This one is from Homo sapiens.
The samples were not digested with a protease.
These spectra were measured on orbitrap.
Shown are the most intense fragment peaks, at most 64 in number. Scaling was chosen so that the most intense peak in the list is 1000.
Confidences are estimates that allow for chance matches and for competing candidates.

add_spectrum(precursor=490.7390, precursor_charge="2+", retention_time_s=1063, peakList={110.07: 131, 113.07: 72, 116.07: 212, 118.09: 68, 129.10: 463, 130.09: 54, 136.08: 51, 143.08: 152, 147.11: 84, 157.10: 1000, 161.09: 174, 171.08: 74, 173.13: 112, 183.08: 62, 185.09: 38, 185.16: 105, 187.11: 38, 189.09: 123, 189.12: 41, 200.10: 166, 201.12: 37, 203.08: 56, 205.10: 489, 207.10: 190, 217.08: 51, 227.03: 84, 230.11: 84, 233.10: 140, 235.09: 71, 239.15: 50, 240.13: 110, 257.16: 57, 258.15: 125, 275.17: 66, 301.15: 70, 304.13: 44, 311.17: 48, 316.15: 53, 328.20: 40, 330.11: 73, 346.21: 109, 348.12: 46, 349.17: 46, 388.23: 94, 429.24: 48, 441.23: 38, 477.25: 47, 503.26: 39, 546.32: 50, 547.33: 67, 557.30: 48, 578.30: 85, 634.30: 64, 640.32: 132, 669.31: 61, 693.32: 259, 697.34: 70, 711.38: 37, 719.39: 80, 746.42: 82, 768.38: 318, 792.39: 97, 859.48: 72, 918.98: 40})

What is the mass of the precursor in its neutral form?
979.463 Da, the result of (m/z minus 1.00728) times 2.

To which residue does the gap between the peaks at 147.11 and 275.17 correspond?
They sit 128.06 apart, and that matches glutamine (Q) (residue mass 128.06).

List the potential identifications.
STVDTMAQK, high, 99%

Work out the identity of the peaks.
129.10 [y1-H2O], 130.09 [y1-NH3], 147.11 [y1], 161.09 [a2], 171.08 [b2-H2O], 189.09 [b2], 257.16 [y2-H2O], 258.15 [y2-NH3], 275.17 [y2], 328.20 [y3-H2O], 346.21 [y3], 477.25 [y4], 578.30 [y5], 693.32 [y6], 792.39 [y7]

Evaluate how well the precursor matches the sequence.
Since the calculated m/z is 490.7395, the error works out to -1.0 ppm.

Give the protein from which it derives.
C5a anaphylatoxin chemotactic receptor 1 (C5AR1, P21730), residues 338 to 346.